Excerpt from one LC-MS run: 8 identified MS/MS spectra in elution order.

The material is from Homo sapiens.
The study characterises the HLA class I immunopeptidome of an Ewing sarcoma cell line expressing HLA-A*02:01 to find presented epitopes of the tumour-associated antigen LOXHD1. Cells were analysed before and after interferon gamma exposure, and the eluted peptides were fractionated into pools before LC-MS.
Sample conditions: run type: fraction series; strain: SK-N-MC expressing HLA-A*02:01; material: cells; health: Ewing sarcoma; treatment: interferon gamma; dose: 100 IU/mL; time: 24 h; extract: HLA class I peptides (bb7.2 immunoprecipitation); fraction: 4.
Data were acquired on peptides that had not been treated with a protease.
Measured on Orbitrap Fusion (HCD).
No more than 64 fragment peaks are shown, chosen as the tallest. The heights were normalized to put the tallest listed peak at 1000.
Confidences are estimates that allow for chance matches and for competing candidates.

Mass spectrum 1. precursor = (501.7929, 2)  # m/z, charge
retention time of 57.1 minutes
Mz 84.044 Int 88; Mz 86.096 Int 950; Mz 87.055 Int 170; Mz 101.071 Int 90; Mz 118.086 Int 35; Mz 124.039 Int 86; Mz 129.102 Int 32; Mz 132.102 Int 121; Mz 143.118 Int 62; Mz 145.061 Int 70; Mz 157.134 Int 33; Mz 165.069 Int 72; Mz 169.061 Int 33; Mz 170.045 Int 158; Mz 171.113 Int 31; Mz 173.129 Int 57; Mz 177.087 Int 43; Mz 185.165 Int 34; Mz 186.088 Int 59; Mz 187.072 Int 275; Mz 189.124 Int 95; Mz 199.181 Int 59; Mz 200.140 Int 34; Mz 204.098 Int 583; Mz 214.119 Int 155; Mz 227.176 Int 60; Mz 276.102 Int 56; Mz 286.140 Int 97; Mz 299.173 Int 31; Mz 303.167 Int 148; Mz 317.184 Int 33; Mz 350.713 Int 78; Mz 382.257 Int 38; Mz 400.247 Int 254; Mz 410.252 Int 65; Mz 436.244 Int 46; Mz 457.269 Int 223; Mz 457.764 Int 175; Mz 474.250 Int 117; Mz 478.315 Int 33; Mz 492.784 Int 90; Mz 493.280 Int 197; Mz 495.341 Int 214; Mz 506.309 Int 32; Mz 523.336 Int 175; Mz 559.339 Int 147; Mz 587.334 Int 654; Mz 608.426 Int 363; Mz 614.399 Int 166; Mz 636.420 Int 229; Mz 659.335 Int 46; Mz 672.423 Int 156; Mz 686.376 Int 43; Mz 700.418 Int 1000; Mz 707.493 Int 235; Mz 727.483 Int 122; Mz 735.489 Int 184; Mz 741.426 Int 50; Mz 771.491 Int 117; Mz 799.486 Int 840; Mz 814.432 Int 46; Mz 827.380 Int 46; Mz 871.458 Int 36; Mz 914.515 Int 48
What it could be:
1) RM[Oxidation]GLIIVNA 0.99
Calculated mass: 1001.5692 Da
Intensity explained: 70%
Source protein: DnaJ homolog subfamily C member 11 (DNAJC11, Q9NVH1)
Assignments: 86.10: immonium L/I, 87.06: immonium N, 143.12: GL-CO internal, 171.11: GL internal, 186.09: y(2)-H2O, 187.07: y(2)-NH3, 204.10: y(2), 214.12: VN internal, 286.14: y(3)-NH3, 303.17: y(3), 350.71: b(6)++, 400.25: b(7)++, 410.25: b(4)-CH4SO, 457.27: b(8)++, 474.25: b(4), 492.78: precursor-H2O++, 493.28: precursor-NH3++, 523.34: b(5)-CH4SO, 559.34: a(5), 587.33: b(5), 636.42: b(6)-CH4SO, 672.42: a(6), 700.42: b(6), 735.49: b(7)-CH4SO, 771.49: a(7), 799.49: b(7)
Apparently also in the isolation window: ILTETQQGL, charge 2, m/z 501.78; its peaks: 132.10: y(1), 189.12: y(2), 227.18: b(2), 317.18: y(3), 686.38: b(6), 814.43: b(7), 871.46: b(8)

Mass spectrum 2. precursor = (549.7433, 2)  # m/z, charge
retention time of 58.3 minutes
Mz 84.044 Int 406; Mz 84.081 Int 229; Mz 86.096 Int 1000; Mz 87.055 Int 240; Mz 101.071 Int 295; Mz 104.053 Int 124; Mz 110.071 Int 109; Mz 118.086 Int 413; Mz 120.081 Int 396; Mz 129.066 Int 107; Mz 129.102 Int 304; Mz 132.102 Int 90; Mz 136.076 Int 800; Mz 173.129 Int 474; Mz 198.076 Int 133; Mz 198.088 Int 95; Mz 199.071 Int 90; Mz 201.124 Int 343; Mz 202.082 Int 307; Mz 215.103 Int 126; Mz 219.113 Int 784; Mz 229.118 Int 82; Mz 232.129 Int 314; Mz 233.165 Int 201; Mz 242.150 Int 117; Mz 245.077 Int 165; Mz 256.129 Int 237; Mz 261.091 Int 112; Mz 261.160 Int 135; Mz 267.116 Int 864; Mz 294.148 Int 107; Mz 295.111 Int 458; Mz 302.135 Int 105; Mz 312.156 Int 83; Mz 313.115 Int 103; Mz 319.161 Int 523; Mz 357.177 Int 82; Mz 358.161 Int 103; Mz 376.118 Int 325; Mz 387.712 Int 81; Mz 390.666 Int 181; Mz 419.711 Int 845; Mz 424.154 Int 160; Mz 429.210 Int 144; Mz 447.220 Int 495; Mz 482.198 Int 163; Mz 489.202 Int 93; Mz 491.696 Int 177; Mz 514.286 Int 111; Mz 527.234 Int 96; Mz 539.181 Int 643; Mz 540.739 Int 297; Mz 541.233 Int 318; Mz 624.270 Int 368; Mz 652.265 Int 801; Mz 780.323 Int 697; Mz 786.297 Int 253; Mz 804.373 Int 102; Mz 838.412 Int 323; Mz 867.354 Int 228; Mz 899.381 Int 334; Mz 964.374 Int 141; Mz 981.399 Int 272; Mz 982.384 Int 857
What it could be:
1) YMEDIQSNV 0.99
Calculated mass: 1097.4699 Da
Intensity explained: 63%
Source protein: Centrosomal protein of 135 kDa (CEP135, Q66GS9)
Assignments: 84.04: immonium E-H2O, 86.10: immonium L/I, 87.06: immonium N, 101.07: immonium Q, 104.05: immonium M, 118.09: y(1), 136.08: immonium Y, 201.12: DI-CO internal, 202.08: SN internal, 215.10: y(2)-NH3, 229.12: DI internal, 232.13: y(2), 242.15: IQ internal, 245.08: ED internal, 261.09: ME internal, 267.12: a(2), 295.11: b(2), 302.14: y(3)-NH3, 319.16: y(3), 357.18: DIQ internal, 358.16: EDI internal, 376.12: MED internal, 424.15: b(3), 429.21: y(4)-H2O, 447.22: y(4), 489.20: MEDI internal, 539.18: b(4), 540.74: precursor-H2O++, 541.23: precursor-NH3++, 624.27: a(5), 652.27: b(5), 780.32: b(6), 804.37: y(7), 867.35: b(7), 964.37: b(8)-NH3, 981.40: b(8)

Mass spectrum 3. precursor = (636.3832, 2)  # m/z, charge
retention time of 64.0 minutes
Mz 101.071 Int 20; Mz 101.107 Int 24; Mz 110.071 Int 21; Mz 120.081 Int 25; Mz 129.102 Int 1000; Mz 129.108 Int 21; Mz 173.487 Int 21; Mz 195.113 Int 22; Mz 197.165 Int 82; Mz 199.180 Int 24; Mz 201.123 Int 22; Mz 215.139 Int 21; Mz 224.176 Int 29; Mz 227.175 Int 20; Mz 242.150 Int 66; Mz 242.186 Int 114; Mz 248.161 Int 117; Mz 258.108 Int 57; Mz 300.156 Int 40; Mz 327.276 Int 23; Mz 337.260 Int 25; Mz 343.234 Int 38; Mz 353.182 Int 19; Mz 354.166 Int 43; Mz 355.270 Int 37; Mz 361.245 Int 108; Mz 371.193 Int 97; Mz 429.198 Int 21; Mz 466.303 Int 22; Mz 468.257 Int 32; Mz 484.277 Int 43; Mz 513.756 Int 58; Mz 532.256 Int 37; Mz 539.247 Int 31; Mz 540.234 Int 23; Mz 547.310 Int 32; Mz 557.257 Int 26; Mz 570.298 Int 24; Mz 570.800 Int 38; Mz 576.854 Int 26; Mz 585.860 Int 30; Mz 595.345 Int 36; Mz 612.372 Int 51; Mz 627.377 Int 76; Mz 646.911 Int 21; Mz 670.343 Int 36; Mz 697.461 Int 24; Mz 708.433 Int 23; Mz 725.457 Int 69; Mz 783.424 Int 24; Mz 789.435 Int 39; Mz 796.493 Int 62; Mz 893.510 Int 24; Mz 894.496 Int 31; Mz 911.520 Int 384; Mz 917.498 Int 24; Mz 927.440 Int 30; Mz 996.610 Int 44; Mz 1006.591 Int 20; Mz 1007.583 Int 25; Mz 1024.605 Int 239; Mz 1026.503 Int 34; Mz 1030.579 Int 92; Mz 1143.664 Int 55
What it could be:
1) KLLQEIADLKT 0.99
Calculated mass: 1270.7497 Da
Intensity explained: 57%
Source protein: Janus kinase and microtubule-interacting protein 2 (JAKMIP2, Q96AA8)
Assignments: 101.07: immonium Q, 101.11: a(1), 199.18: LL-CO internal, 224.18: b(2)-H2O, 227.18: LL internal, 242.15: LQ internal, 242.19: b(2), 248.16: y(2), 258.11: QE internal, 300.16: IAD internal, 327.28: a(3), 337.26: b(3)-H2O, 343.23: y(3)-H2O, 353.18: LQE-H2O internal, 355.27: b(3), 361.25: y(3), 371.19: LQE internal, 429.20: EIAD internal, 466.30: b(4)-NH3, 484.28: LLQE internal, 547.31: y(5), 576.85: b(10)++, 595.35: b(5)-NH3, 612.37: b(5), 627.38: precursor-H2O++, 697.46: a(6), 708.43: b(6)-NH3, 725.46: b(6), 789.44: y(7), 796.49: b(7), 893.51: b(8)-H2O, 894.50: b(8)-NH3, 911.52: b(8), 917.50: y(8), 996.61: a(9), 1006.59: b(9)-H2O, 1007.58: b(9)-NH3, 1024.61: b(9), 1030.58: y(9), 1143.66: y(10)

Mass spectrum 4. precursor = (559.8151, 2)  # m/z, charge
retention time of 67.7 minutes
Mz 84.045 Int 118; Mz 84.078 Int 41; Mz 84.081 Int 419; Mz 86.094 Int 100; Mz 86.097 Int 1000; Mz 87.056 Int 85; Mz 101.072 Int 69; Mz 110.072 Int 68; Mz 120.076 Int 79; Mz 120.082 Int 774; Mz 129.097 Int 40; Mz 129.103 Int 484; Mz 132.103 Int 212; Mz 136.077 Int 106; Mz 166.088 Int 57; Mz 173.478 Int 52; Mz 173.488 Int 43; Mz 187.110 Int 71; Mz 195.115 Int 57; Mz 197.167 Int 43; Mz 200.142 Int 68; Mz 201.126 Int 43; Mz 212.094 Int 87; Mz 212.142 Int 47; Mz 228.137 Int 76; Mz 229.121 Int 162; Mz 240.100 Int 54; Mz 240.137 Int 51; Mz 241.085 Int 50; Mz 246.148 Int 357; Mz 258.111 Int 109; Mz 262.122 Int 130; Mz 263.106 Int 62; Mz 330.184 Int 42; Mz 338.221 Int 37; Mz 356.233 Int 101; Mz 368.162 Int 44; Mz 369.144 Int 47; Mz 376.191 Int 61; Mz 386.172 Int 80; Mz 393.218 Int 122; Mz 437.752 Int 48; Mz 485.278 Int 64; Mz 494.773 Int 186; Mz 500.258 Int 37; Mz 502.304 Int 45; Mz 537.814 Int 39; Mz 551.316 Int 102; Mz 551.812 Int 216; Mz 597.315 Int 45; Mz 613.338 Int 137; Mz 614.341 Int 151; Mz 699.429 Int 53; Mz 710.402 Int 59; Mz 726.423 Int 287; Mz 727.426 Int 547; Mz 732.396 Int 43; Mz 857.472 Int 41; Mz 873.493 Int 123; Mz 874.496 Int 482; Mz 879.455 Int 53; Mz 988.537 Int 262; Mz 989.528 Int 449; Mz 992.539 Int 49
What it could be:
1) KVQEQIFNL 0.95
2) KLQDQIFNL 0.05
More than one peptide fits the precursor and some of the fragments.
Calculated mass: 1117.6132 Da
Intensity explained: 47%
Source protein: Protein Jade-1 (JADE1, Q6IE81)
Assignments for the first candidate: 84.05: immonium E-H2O, 84.08: immonium K-NH3, 86.10: immonium L/I, 87.06: immonium N, 101.07: immonium Q, 120.08: immonium F, 132.10: y(1), 228.14: y(2)-H2O, 229.12: y(2)-NH3, 246.15: y(2), 338.22: b(3)-H2O, 356.23: b(3), 368.16: QEQ-H2O internal, 376.19: y(3)-NH3, 386.17: QEQ internal, 393.22: y(3), 485.28: b(4), 613.34: b(5), 726.42: b(6), 873.49: b(7)

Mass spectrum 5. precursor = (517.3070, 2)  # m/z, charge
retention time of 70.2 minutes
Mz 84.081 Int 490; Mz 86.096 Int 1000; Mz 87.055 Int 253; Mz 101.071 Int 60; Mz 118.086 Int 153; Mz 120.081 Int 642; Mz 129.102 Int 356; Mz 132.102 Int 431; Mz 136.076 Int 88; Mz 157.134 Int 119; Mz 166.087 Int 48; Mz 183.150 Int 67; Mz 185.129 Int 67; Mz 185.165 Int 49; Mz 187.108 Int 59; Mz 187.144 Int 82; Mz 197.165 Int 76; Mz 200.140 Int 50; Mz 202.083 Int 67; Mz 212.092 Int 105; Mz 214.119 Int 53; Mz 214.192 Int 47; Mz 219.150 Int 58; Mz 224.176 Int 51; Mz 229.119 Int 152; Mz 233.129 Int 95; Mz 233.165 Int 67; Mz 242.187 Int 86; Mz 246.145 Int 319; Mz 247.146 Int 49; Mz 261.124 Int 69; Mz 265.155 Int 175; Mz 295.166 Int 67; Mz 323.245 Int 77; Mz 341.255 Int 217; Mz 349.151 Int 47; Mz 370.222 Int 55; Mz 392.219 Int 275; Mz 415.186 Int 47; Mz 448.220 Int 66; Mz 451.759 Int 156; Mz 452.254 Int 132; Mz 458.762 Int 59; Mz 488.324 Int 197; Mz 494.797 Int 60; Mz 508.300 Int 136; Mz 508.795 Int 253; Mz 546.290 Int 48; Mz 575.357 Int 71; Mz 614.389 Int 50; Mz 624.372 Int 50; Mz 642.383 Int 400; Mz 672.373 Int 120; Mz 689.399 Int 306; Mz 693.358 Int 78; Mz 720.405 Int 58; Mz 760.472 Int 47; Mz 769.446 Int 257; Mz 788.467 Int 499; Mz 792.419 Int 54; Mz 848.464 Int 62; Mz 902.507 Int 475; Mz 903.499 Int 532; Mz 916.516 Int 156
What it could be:
1) KLVFSNVNL 0.99
Calculated mass: 1032.5968 Da
Intensity explained: 62%
Source protein: DNA damage-binding protein 1 (DDB1, Q16531)
Assignments: 84.08: immonium K-NH3, 86.10: immonium L/I, 87.06: immonium N, 120.08: immonium F, 132.10: y(1), 202.08: SN internal, 214.12: NV internal, 214.19: a(2), 219.15: VF-CO internal, 224.18: b(2)-H2O, 229.12: y(2)-NH3, 242.19: b(2), 246.15: y(2), 247.15: VF internal, 323.25: b(3)-H2O, 341.26: b(3), 349.15: FSN internal, 448.22: VFSN internal, 451.76: b(8)++, 488.32: b(4), 508.30: precursor-H2O++, 508.80: precursor-NH3++, 546.29: y(5), 575.36: b(5), 672.37: b(6)-NH3, 689.40: b(6), 693.36: y(6), 760.47: a(7), 788.47: b(7), 792.42: y(7), 902.51: b(8)

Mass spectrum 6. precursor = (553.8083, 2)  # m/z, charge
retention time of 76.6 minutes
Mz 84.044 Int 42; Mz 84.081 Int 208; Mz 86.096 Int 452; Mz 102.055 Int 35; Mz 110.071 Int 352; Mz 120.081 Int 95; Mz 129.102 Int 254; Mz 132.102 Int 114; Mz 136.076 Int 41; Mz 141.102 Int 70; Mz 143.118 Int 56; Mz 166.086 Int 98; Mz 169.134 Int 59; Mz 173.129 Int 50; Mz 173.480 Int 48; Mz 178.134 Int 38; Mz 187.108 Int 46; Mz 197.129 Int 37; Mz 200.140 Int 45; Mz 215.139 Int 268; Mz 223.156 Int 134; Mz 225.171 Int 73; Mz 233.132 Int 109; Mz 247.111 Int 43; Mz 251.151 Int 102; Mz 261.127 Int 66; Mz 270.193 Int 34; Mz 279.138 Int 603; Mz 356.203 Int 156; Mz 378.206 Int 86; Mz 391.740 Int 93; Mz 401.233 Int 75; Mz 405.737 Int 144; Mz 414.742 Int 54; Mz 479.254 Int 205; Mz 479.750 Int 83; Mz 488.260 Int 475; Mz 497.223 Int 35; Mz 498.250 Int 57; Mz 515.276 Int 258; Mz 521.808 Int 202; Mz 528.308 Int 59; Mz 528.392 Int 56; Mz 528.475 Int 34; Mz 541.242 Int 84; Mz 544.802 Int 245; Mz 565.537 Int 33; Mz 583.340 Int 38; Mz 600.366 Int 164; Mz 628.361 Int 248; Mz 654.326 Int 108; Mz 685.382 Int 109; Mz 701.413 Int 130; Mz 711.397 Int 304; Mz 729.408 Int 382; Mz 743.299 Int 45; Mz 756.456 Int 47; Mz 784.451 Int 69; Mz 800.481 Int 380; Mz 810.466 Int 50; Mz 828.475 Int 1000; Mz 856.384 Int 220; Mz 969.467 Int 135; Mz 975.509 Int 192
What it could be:
1) RIMNLTVM[Oxidation]L 0.99
Calculated mass: 1105.5988 Da
Intensity explained: 67%
Source protein: NudC domain-containing protein 1 (NUDCD1, Q96RS6)
Assignments: 86.10: immonium L/I, 132.10: y(1), 215.14: y(2)-CH4SO, 247.11: VM[Oxidation] internal, 261.13: y(2)-H2O, 270.19: b(2), 279.14: y(2), 356.20: b(6)-H2O++, 378.21: y(3), 401.23: b(3), 405.74: b(7)-H2O++, 414.74: b(7)++, 479.25: y(4), 479.75: b(8)-NH3++, 488.26: b(8)++, 498.25: b(4)-NH3, 515.28: b(4), 521.81: precursor-CH4SO++, 544.80: precursor-H2O++, 600.37: a(5), 628.36: b(5), 701.41: a(6), 711.40: b(6)-H2O, 729.41: b(6), 800.48: a(7), 810.47: b(7)-H2O, 828.48: b(7), 975.51: b(8)

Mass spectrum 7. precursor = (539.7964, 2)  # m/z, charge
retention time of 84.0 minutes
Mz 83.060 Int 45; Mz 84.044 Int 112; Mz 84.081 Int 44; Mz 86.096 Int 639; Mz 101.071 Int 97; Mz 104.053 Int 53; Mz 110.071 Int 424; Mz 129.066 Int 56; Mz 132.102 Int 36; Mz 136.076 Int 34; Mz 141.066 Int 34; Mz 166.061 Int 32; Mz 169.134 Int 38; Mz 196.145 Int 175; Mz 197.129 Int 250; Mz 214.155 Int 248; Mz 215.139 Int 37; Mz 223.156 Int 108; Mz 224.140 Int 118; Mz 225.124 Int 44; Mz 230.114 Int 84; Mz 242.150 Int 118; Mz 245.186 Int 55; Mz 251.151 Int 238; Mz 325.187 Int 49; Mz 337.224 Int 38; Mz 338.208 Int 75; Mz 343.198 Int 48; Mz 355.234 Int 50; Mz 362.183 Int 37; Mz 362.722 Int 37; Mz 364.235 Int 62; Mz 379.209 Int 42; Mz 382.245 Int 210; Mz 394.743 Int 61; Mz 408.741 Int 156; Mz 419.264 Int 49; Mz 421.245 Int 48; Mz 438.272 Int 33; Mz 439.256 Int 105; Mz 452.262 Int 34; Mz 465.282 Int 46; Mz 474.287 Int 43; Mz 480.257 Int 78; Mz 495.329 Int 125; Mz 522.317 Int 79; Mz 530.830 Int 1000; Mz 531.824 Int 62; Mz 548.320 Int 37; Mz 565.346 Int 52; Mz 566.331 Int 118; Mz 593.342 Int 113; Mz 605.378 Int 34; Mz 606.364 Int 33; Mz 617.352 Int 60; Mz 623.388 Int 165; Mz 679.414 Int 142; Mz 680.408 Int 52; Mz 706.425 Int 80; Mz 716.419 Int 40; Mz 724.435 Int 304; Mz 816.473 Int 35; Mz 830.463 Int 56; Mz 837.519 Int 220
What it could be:
1) KMMLIVNMV 0.90
Calculated mass: 1077.5749 Da
Intensity explained: 12%
Source protein: Cytokine-like nuclear factor N-PAC (GLYR1, Q49A26)
Assignments: 84.08: immonium K-NH3, 86.10: immonium L/I, 104.05: immonium M, 617.35: b(5), 716.42: b(6), 830.46: b(7)
Apparently also in the isolation window: QLLTQIHLL, charge 2, m/z 539.84; its peaks: 132.10: y(1), 242.15: b(2), 245.19: y(2), 355.23: b(3), 382.25: y(3), 495.33: y(4), 623.39: y(5), 724.44: y(6), 837.52: y(7)

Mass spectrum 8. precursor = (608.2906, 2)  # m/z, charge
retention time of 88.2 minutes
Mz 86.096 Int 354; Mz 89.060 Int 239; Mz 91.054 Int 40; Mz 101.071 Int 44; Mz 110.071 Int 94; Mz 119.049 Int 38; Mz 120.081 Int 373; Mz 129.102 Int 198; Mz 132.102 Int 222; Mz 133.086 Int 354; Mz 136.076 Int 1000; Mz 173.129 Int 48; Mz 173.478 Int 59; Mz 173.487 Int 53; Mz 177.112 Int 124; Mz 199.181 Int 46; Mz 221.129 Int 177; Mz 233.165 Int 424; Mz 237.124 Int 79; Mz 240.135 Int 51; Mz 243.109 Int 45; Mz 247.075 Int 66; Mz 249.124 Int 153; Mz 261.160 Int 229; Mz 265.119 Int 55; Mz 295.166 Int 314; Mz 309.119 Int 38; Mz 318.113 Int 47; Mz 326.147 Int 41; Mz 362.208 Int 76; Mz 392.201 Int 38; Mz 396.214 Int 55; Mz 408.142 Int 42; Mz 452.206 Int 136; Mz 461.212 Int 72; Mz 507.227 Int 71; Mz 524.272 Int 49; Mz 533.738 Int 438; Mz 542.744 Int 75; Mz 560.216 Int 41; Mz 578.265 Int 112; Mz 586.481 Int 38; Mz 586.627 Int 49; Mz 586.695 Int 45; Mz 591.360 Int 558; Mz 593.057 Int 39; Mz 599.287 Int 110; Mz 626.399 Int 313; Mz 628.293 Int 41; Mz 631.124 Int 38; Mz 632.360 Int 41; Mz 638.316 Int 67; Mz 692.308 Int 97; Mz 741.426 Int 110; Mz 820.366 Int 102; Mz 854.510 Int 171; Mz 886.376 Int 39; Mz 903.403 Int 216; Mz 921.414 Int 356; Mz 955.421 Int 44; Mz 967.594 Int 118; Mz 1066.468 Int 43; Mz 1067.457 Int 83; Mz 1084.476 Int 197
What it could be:
1) FIMDANQTYL 0.99
Calculated mass: 1214.5642 Da
Intensity explained: 54%
Source protein: FAS-associated factor 2 (FAF2, Q96CS3)
Assignments: 86.10: immonium L/I, 101.07: immonium Q, 120.08: immonium F, 132.10: y(1), 136.08: immonium Y, 233.17: a(2), 237.12: TY-CO internal, 243.11: NQ internal, 247.08: MD internal, 261.16: b(2), 265.12: TY internal, 295.17: y(2), 318.11: MDA internal, 392.20: b(3), 396.21: y(3), 507.23: b(4), 524.27: y(4), 578.27: b(5), 599.29: precursor-H2O++, 638.32: y(5), 692.31: b(6), 820.37: b(7), 903.40: b(8)-H2O, 921.41: b(8), 955.42: y(8), 1066.47: b(9)-H2O, 1067.46: b(9)-NH3, 1084.48: b(9)